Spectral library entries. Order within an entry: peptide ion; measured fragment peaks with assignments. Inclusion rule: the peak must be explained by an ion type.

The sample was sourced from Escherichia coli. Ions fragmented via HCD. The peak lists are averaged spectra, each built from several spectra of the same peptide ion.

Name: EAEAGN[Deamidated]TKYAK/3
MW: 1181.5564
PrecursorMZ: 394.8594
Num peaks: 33
84.045 77 imm. E-H2O
84.081 79 imm. K-NH3
101.071 16 internal AG-CO
101.108 3 imm. K
102.055 97 a1
129.066 16 internal AG
129.102 100 y1-H2O
130.086 34 y1-NH3
136.076 64 imm. Y
147.113 47 y1
173.056 5 internal GN[Deamidated]
173.092 51 a2
183.076 83 b2-H2O
200.139 4 y2-H2O
201.087 25 b2
218.150 18 y2
230.150 5 internal TK
244.093 7 internal AGN[Deamidated]
296.676 4 y5-H2O^2
305.681 67 y5^2
312.119 17 b3-H2O
363.194 50 y6^2
381.213 28 y3
382.700 7 y7-H2O^2
391.706 69 y7^2
427.224 36 y8^2
464.250 4 internal TKYA
482.740 35 y9-H2O^2
509.309 13 y4
610.356 35 y5
725.379 17 y6
782.403 20 y7
853.437 5 y8
Confidence: high

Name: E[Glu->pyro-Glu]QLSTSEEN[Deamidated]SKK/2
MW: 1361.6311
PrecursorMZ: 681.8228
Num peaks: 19
129.103 54 y1-H2O
130.087 20 y1-NH3
147.113 41 y1
173.129 21 internal LS-CO
201.124 18 internal LS
240.099 100 b2
325.188 29 a3
353.183 66 b3
362.241 59 y3
422.201 12 b4-H2O
440.214 22 b4
477.267 43 y4
505.735 26 y9^2
562.281 18 y10^2
606.308 16 y5
735.352 24 y6
822.383 68 y7
923.429 50 y8
1010.469 83 y9
Confidence: high

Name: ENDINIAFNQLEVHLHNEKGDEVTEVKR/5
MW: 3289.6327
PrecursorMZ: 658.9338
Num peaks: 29
101.072 21 imm. Q
102.056 10 a1
110.072 15 imm. H
120.081 100 imm. F
175.119 27 y1
226.083 29 b2-H2O
244.094 10 b2
341.110 32 b3-H2O
359.121 15 b3
454.194 13 b4-H2O
586.248 17 b5
597.646 10 y15^3
673.681 13 y17^3
681.321 14 b6-H2O
699.331 14 b6
702.361 11 y12^2
711.377 29 y18^3
731.442 12 y6
770.892 25 y13^2
792.077 23 y20^3
827.435 23 y14^2
841.100 20 y21^3
860.487 12 y7
864.779 15 y22^3
895.963 23 y15^2
945.498 16 y16^2
1010.019 21 y17^2
1032.534 29 y9
1066.560 20 y18^2
Confidence: high

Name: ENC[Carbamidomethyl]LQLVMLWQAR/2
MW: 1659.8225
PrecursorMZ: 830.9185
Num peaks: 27
244.092 9 b2
246.128 7 internal C[Carbamidomethyl]L-CO
246.156 15 y2
274.122 6 internal C[Carbamidomethyl]L
374.215 34 y3
386.113 57 b3-H2O
387.111 8 b3-H2O+i
402.180 11 internal C[Carbamidomethyl]LQ
404.123 31 b3
499.197 17 b4-H2O
516.224 4 internal NC[Carbamidomethyl]LQ
517.210 9 b4
560.293 58 y4
627.256 12 b5-H2O
628.245 8 b5-NH3
673.377 39 y5
740.339 22 b6-H2O
741.332 14 b6-H2O+i
758.349 8 b6
804.417 100 y6
839.410 7 b7-H2O
903.486 80 y7
1016.572 66 y8
1127.604 10 y9-NH3
1144.627 56 y9
1257.714 23 y10
1417.741 8 y11
Confidence: high

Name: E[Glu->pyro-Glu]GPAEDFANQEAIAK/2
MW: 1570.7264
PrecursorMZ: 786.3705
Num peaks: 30
120.081 13 imm. F
129.103 27 y1-H2O
130.087 12 y1-NH3
141.102 7 internal PA-CO
147.113 23 y1
169.098 12 internal PA
200.139 7 y2-H2O
201.124 12 y2-NH3
218.150 36 y2
226.119 16 internal GPA
230.114 28 internal QE-CO
243.109 5 internal NQ
258.109 5 internal QE
266.114 100 b3
298.140 29 internal PAE
309.156 48 a4
314.172 11 internal EAI
331.234 12 y3
337.151 38 b4
402.272 16 y4
413.167 13 internal PAED
466.194 21 b5
531.313 10 y5
563.211 8 b6-H2O
581.221 22 b6
773.416 17 y7
844.453 25 y8
991.520 18 y9
1106.550 33 y10
1235.586 8 y11
Confidence: high